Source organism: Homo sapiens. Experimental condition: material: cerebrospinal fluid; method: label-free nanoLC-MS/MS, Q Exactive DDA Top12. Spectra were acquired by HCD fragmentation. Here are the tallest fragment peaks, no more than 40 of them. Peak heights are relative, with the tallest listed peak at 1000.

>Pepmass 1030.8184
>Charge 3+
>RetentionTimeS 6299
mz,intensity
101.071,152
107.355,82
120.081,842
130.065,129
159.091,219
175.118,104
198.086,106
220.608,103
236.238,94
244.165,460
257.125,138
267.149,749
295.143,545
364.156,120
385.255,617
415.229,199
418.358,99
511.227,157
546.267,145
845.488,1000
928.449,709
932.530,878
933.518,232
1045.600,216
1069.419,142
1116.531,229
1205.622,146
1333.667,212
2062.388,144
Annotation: 101.071 -> a2 | 159.091 -> immonium W | 175.118 -> y1 | 385.255 -> y3 | 845.488 -> y7 | 1045.600 -> y9 | 1205.622 -> y10
Call: GADGGWQHC(cam)VWSSSLQQC(cam)LSPSYLPLR picked at isotope +1
Confidence: toss-up, 60%
Not ruled out: none
Precursor neutral mass: 3089.433 Da (M+1 peak)